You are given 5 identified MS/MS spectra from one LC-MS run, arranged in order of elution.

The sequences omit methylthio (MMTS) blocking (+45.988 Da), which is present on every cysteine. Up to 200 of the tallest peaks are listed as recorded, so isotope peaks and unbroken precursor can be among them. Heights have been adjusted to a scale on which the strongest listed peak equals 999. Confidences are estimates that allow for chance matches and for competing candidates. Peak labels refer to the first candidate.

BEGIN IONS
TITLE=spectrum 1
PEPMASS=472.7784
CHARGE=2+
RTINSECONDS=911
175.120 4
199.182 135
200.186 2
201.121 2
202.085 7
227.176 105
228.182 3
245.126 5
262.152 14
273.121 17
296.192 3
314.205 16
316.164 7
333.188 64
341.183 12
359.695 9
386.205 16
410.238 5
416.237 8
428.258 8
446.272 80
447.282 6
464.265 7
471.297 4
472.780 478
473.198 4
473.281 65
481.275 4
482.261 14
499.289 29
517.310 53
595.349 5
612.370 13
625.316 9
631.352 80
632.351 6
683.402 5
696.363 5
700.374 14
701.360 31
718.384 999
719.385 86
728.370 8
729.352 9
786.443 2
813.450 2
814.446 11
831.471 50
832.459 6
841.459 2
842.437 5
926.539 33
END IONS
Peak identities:
  175.120 y1
  262.152 y2
  333.188 y3
  446.272 y4
  517.310 y5
  631.352 y6
  718.384 y7
  359.695 y7²⁺
  831.471 y8
  416.237 y8²⁺
  227.176 b2
  314.205 b3
  499.289 b5
  612.370 b6
  683.402 b7
  245.126 y2-NH3
  316.164 y3-NH3
  428.258 y4-H2O
  700.374 y7-H2O
  701.360 y7-NH3
  813.450 y8-H2O
  814.446 y8-NH3
  410.238 b4-H2O
  481.275 b5-H2O
  482.261 b5-NH3
  595.349 b6-NH3
  199.182 a2
  471.297 a5
  464.265 prec-NH3²⁺
  472.780 prec²⁺
  201.121 internal IS
  202.085 internal SN
  273.121 internal SNA
  386.205 internal ISNA
  200.186 a2 isotope
  228.182 b2 isotope
  447.282 y4 isotope
  473.281 prec²⁺ isotope
  632.351 y6 isotope
  719.385 y7 isotope
Proposed peptide: LISNAIASR
Assignment confidence: confident
Chemical formula: C40H73N13O13
Calculated mass: 943.5451 Da
Mass error: -3.0 ppm
Matched intensity: 96%
Protein's organism: Trypanosoma brucei
Precursor neutral mass: 943.542 Da
Order not shown by the fragments: none

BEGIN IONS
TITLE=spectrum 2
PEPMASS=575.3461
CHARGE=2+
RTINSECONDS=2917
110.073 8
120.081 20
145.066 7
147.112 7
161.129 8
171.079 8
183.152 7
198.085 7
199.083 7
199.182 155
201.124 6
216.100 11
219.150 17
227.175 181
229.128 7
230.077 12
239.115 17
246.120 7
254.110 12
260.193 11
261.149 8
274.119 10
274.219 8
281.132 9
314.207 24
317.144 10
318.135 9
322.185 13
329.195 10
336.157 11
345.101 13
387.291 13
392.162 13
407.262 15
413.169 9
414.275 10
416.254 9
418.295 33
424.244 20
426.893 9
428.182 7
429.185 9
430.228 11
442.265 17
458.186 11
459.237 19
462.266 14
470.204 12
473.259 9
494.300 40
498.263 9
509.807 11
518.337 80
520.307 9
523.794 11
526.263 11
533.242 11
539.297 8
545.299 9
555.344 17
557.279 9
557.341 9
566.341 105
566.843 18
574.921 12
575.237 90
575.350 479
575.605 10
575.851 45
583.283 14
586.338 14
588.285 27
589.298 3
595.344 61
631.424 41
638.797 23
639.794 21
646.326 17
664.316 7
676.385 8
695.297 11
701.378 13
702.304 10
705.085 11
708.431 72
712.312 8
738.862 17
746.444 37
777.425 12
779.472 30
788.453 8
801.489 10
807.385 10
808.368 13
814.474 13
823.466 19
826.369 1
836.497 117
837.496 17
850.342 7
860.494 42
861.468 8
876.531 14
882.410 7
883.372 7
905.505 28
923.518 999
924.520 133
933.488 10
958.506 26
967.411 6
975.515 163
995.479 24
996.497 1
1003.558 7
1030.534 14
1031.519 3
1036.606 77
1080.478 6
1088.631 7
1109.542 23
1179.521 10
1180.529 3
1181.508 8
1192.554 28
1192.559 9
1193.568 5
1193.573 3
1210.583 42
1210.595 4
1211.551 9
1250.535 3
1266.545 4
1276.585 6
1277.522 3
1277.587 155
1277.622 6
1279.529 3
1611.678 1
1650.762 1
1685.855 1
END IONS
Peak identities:
  147.112 y1
  260.193 y2
  407.262 y3
  494.300 y4
  595.344 y5
  708.431 y6
  779.472 y7
  836.497 y8
  923.518 y9
  462.266 y9²⁺
  1036.606 y10
  227.175 b2
  314.207 b3
  442.265 b5
  555.344 b6
  1003.558 b10
  905.505 y9-H2O
  509.807 y10-H2O²⁺
  424.244 b5-H2O
  199.182 a2
  414.275 a5
  566.341 prec-H2O²⁺
  575.350 prec²⁺
  198.085 internal SGA-H2O
  201.124 internal LS
  216.100 internal SGA
  336.157 internal TSF
  120.081 immonium F
  566.843 prec-H2O²⁺ isotope
  575.851 prec²⁺ isotope
  837.496 y8 isotope
  924.520 y9 isotope
Proposed peptide: LLSGALTSFLK
Assignment confidence: confident
Chemical formula: C54H92N12O15
Calculated mass: 1148.6805 Da
Mass error: -2.5 ppm
Matched intensity: 62%
Protein's organism: Trypanosoma brucei
Precursor neutral mass: 1148.678 Da
Order not shown by the fragments: none

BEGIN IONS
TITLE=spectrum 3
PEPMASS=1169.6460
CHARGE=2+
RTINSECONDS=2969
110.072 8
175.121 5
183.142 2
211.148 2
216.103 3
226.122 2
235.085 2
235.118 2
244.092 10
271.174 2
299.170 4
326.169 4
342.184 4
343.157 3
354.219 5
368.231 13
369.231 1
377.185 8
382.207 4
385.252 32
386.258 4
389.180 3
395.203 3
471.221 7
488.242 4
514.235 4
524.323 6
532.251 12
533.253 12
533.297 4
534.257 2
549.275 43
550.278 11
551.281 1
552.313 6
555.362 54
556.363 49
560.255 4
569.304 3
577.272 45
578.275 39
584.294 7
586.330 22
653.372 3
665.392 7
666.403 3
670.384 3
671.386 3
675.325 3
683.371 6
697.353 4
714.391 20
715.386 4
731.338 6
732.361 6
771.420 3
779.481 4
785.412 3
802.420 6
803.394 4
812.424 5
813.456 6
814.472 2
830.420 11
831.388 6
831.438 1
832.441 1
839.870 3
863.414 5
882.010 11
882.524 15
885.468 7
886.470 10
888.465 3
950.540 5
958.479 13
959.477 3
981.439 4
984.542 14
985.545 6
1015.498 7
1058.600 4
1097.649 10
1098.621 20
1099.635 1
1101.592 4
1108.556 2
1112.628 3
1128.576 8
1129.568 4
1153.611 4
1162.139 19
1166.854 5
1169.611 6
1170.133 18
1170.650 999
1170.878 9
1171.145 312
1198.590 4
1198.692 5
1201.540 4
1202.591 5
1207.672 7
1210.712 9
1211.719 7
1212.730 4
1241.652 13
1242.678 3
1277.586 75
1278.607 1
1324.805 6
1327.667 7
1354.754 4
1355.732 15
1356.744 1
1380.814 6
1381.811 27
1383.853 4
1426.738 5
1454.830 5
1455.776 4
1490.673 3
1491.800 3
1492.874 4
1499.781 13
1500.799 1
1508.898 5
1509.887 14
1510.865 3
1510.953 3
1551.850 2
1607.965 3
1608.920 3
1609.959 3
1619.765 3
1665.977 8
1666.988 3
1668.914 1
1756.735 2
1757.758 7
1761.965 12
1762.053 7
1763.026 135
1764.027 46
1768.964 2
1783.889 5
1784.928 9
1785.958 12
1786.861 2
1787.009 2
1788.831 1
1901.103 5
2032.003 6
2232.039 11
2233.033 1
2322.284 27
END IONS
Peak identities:
  175.121 y1
  385.252 y3
  555.362 y5
  670.384 y6
  771.420 y7
  885.468 y8
  984.542 y9
  1097.649 y10
  1210.712 y11
  1380.814 y13
  1508.898 y14
  1607.965 y15
  1762.053 y17
  326.169 b3
  577.272 b5
  731.338 b7
  830.420 b8
  958.479 b9
  1015.498 b10
  1128.576 b11
  1241.652 b12
  1354.754 b13
  1668.914 b16
  1783.889 b17
  271.174 y2-NH3
  368.231 y3-NH3
  653.372 y6-NH3
  1491.800 y14-NH3
  560.255 b5-NH3
  812.424 b8-H2O
  549.275 a5
  802.420 a8
  299.170 internal QGI
  382.207 internal PGVQ
  552.313 internal PGVQGI
  110.072 immonium H
  369.231 y3-NH3 isotope
  386.258 y3 isotope
  550.278 a5 isotope
  551.281 a5 2nd isotope
  959.477 b9 isotope
  985.545 y9 isotope
  1129.568 b11 isotope
  1211.719 y11 isotope
  1212.730 y11 2nd isotope
Proposed peptide: [Gln->pyro-Glu]-QITNHPGVQGIIIVNTDGIPIR
Assignment confidence: confident
Chemical formula: C104H172N30O31
Calculated mass: 2337.2805 Da
Mass error: -1.3 ppm
Matched intensity: 16%
Protein's organism: Trypanosoma brucei
Precursor neutral mass: 2337.277 Da
Order not shown by the fragments: Q1-T3, N4-H5, P6-G7, G18-I19, P20-I21

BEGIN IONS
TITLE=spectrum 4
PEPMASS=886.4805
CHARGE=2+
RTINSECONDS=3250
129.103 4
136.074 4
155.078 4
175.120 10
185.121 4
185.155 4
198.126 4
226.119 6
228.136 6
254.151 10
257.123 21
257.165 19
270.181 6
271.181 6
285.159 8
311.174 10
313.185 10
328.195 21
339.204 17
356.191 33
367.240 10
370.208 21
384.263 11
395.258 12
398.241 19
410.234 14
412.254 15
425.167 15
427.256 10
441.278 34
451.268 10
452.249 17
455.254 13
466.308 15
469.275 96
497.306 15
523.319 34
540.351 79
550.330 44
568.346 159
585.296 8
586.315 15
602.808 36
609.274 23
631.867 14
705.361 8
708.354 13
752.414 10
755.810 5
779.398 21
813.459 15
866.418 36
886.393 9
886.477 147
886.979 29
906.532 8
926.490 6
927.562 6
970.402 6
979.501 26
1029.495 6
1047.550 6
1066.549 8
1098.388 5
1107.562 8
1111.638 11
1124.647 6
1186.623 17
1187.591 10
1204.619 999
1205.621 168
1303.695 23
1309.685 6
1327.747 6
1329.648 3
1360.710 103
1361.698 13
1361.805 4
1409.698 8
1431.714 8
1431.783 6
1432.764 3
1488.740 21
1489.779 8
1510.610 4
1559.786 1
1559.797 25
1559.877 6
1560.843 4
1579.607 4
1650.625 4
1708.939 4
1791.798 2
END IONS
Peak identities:
  175.120 y1
  425.167 y3
  609.274 y5
  708.354 y6
  779.398 y7
  866.418 y8
  979.501 y9
  1107.562 y10
  1204.619 y11
  602.808 y11²⁺
  1303.695 y12
  1360.710 y13
  1431.714 y14
  1488.740 y15
  1559.797 y16
  412.254 b5
  469.275 b6
  568.346 b7
  906.532 b10
  1186.623 y11-H2O
  1187.591 y11-NH3
  451.268 b6-H2O
  550.330 b7-H2O
  384.263 a5
  441.278 a6
  540.351 a7
  886.477 prec²⁺
  198.126 internal PQ-CO
  226.119 internal PQ
  228.136 internal VAG
  254.151 internal GVP
  257.123 internal AGAG
  285.159 internal GAGV
  339.204 internal PQL
  886.979 prec²⁺ isotope
  1205.621 y11 isotope
  1361.698 y13 isotope
Proposed peptide: LVAGAGVPQLSAVLACTR
Assignment confidence: confident
Chemical formula: C76H134N22O22S2
Calculated mass: 1770.9484 Da
Mass error: -1.1 ppm
Matched intensity: 81%
Protein's organism: Trypanosoma brucei
Precursor neutral mass: 1770.946 Da
Order not shown by the fragments: L1-V2, L14-A15, C16-T17

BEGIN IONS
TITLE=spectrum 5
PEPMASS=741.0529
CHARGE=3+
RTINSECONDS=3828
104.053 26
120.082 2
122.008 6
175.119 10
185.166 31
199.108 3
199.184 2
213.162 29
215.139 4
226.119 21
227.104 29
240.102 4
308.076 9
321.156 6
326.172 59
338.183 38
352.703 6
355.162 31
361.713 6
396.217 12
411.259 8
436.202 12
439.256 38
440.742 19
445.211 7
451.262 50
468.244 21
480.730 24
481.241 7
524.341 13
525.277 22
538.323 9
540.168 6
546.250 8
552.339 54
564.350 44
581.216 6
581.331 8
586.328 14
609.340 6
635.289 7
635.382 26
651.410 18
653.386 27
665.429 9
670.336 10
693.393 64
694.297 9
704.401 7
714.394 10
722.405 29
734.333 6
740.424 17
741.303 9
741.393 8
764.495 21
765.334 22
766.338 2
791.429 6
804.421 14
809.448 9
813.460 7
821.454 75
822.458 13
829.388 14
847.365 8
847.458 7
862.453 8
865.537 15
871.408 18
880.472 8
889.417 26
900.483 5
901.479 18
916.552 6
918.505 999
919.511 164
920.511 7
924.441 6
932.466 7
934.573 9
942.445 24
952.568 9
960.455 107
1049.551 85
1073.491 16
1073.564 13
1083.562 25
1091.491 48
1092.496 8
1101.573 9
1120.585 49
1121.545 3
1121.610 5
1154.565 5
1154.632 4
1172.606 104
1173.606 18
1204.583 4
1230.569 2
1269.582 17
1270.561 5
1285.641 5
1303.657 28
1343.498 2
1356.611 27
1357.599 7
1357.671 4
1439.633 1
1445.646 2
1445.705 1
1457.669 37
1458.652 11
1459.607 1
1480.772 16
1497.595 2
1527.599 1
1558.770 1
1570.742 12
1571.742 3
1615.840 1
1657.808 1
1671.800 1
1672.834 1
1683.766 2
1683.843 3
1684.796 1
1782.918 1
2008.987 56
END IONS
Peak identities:
  175.119 y1
  338.183 y2
  451.262 y3
  564.350 y4
  693.393 y5
  821.454 y6
  918.505 y7
  1049.551 y8
  525.277 y8²⁺
  1120.585 y9
  1269.582 y10
  635.289 y10²⁺
  1356.611 y11
  1457.669 y12
  1570.742 y13
  1683.843 y14
  1782.918 y15
  2008.987 y17
  670.336 y17³⁺
  213.162 b2
  439.256 b4
  538.323 b5
  651.410 b6
  764.495 b7
  865.537 b8
  952.568 b9
  1101.573 b10
  1172.606 b11
  1303.657 b12
  1657.808 b15
  321.156 y2-NH3
  804.421 y6-NH3
  900.483 y7-H2O
  901.479 y7-NH3
  1439.633 y12-H2O
  934.573 b9-H2O
  1083.562 b10-H2O
  1285.641 b12-H2O
  185.166 a2
  411.259 a4
  1073.564 a10
  199.108 internal PE-CO
  215.139 internal LT
  226.119 internal PQ
  227.104 internal PE
  308.076 internal SCA
  326.172 internal VPE
  355.162 internal PQE
  468.244 internal PQEL
  552.339 internal PEVLL
  581.331 internal PQELI
  653.386 internal PEVLLT
  104.053 immonium M
  822.458 y6 isotope
  919.511 y7 isotope
  920.511 y7 2nd isotope
  1173.606 b11 isotope
  1357.599 y11 isotope
  1458.652 y12 isotope
  1571.742 y13 isotope
Proposed peptide: LVPEVLLTSCAMPQELIYR
Assignment confidence: confident
Chemical formula: C99H165N23O28S3
Calculated mass: 2220.1357 Da
Mass error: +0.5 ppm
Matched intensity: 78%
Protein's organism: Trypanosoma brucei
Precursor neutral mass: 2220.137 Da
Order not shown by the fragments: L1-V2, P3-E4

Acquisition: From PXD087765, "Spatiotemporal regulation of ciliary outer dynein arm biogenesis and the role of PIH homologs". In terms of species, the sample is from Trypanosoma brucei. Conditions of this sample: genotype: PIH1D1 RNAi knockdown. Digest: trypsin. For these measurements the instrument was TripleTOF 5600.